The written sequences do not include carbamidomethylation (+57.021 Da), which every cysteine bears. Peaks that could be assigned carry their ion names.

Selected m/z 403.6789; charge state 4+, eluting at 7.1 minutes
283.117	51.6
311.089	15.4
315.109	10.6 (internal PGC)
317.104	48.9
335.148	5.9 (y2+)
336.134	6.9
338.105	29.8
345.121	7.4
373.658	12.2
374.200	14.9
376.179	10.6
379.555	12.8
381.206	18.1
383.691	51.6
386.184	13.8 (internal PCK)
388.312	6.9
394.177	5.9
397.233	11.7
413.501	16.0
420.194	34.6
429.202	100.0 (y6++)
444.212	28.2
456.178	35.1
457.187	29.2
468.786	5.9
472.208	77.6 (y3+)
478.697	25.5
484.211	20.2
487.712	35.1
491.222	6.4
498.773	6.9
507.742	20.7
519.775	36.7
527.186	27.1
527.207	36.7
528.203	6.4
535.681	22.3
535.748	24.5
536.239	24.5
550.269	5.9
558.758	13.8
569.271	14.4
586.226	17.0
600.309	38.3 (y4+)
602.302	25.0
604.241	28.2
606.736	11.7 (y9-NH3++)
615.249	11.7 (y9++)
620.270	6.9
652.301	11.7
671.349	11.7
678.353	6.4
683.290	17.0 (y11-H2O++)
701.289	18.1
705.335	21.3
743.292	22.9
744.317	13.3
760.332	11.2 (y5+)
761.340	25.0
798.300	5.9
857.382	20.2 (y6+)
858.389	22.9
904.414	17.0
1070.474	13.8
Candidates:
1. VEPGCPDPCKHCR (firm, 99%)
Error: +7.0 ppm | Share of listed intensity explained: 23% | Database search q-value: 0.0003 | Observed mass: 1610.686 Da

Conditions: Sample source (organism): Ovis aries. enzyme=trypsin. Spectra from timsTOF Pro.